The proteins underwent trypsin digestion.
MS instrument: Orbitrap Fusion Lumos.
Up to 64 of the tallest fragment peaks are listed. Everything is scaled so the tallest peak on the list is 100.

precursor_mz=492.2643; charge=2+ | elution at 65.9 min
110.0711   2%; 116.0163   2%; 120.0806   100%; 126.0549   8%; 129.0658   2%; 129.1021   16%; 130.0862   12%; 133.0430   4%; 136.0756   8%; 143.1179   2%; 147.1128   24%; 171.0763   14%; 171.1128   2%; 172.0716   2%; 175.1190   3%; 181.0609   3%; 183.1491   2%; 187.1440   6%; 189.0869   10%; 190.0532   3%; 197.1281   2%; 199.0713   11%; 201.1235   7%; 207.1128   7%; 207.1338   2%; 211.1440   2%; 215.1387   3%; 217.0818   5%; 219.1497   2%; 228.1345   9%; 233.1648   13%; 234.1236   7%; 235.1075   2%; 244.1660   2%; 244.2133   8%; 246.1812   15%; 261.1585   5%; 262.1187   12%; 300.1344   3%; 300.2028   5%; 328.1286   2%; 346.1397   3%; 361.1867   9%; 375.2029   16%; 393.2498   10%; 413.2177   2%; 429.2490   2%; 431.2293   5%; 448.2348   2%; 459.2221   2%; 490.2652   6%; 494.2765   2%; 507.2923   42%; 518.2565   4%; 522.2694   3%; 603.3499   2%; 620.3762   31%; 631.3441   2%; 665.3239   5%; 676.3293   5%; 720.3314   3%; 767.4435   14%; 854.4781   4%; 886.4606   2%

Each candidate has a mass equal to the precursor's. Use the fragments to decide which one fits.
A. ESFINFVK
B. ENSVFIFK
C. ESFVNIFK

A = ESFINFVK. Matched b and y fragment ions: 8 for A, 2 for B and 6 for C.

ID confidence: 99%
Fragment assignments: 120.0806 is Imm-F; 129.1021 is y_1-H2O+; 130.0862 is y_1-NH3+; 147.1128 is y_1+; 189.0869 is a_2+; 199.0713 is b_2-H2O+; 207.1128 is int. SF-CO; 217.0818 is b_2+; 228.1345 is int. IN; 233.1648 is int. FI-CO; 234.1236 is int. NF-CO; 235.1075 is int. SF; 246.1812 is y_2+; 261.1585 is int. FI; 262.1187 is int. NF; 346.1397 is b_3-H2O+; 361.1867 is int. NFV; 375.2029 is int. FIN; 393.2498 is y_3+; 459.2221 is b_4-H2O+; 490.2652 is y_4-NH3+; 507.2923 is y_4+; 522.2694 is int. FINF; 603.3499 is y_5-NH3+; 620.3762 is y_5+; 720.3314 is b_6-H2O+; 767.4435 is y_6+; 854.4781 is y_7+